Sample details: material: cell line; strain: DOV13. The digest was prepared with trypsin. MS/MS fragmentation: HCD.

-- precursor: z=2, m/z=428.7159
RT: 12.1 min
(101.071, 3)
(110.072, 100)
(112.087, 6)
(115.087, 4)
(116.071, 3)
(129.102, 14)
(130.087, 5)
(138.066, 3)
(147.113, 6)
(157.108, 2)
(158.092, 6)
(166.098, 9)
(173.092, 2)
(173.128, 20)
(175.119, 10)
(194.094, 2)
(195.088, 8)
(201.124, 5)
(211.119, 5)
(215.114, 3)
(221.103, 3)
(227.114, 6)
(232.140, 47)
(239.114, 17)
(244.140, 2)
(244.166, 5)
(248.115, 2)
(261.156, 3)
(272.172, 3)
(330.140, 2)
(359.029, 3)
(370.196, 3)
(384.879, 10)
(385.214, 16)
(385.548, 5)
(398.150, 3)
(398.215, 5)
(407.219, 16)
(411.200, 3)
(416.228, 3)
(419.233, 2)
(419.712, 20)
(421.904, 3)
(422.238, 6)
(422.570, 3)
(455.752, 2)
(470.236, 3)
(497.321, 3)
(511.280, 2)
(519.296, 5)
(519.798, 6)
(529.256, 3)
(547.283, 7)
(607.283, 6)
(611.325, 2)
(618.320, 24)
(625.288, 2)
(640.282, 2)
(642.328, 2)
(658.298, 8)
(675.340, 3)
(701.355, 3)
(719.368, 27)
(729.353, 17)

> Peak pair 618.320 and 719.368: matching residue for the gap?
A residue mass of 101.048, that of threonine (T), matches the observed gap of 101.048.

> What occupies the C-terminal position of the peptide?
Arginine, R.

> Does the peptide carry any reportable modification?
No, nothing to report.

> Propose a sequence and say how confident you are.
HTATVDGR (prob. 99%)

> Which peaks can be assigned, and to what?
y1 at 175.119; y2 at 232.140; y5 at 547.283; y6 at 618.320; y7 at 719.368; b2 at 239.114; b4 at 411.200; b6 at 625.288; y1-18 at 157.108; y1-17 at 158.092; y2-17 at 215.114; y3-17 at 330.140; y7-18 at 701.355; b2-18 at 221.103; b6-18 at 607.283; a2 at 211.119; precursor-18^2+ at 419.712; int TA at 173.092; int TV-28 at 173.128; int TV at 201.124; imm H at 110.072; imm R-17 at 112.087